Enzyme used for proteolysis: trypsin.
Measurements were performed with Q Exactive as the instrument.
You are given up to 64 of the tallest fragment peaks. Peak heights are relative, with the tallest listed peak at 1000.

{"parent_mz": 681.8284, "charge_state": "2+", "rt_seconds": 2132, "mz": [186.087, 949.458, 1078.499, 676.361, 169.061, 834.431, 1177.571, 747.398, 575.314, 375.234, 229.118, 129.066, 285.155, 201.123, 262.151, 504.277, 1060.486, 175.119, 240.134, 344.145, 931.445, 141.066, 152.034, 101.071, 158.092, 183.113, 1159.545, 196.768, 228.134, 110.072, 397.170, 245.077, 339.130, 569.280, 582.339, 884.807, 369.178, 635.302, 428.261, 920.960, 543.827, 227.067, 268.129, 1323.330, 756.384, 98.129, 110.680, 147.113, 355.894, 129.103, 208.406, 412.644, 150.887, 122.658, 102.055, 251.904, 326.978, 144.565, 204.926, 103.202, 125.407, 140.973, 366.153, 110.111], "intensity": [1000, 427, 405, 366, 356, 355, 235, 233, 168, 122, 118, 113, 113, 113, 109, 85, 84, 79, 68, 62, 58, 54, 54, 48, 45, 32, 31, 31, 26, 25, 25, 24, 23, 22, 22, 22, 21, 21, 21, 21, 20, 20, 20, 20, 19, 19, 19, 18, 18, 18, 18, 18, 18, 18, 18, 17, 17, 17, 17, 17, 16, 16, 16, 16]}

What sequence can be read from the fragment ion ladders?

From precursor m/z 681.8284 and charge 2+, the neutral mass comes to 1361.642 Da.

y series from the C-terminal end, starting value H2O + H+ (19.018):
y1 175.119: +156.101 = R
y2 262.151: +87.032 = S
y3 375.234: +113.083 = L/I
y4 504.277: +129.043 = E
y5 575.314: +71.037 = A
y6 676.361: +101.047 = T
y7 747.398: +71.037 = A
y8 834.431: +87.033 = S
y9 949.458: +115.027 = D
y10 1078.499: +129.041 = E
y11 1177.571: +99.072 = V
Gap from the last y ion to MH+: 185.08 = a gap that fits A + N, or G + Q (order open)

In the b series, reading runs from the N-terminus and begins at a proton (1.007):
b2 186.087: +185.080 = a gap that fits A + N, or G + Q (order open)
b3 285.155: +99.068 = V

So far the sequence reads <185.080>VEDSATAELSR, with masses in place of the unread parts. Any L could be I.

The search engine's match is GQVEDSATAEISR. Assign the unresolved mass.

GQ weighs 185.080, for the gap of 185.080.
Whole peptide: calculated 1361.642 Da, measured 1361.642.

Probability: 0.99
Fragment annotation:
175.119	y1
262.151	y2
375.234	y3
504.277	y4
575.314	y5
676.361	y6
747.398	y7
834.431	y8
949.458	y9
1078.499	y10
1177.571	y11
186.087	b2
285.155	b3
931.445	y9-H2O
1060.486	y10-H2O
169.061	b2-NH3
268.129	b3-NH3
397.170	b4-NH3
158.092	a2
183.113	internal-IS-H2O
201.123	internal-IS
227.067	internal-ED-H2O
228.134	internal-QV
229.118	internal-VE
245.077	internal-ED
344.145	internal-VED
101.071	Imm-Q
102.055	Imm-E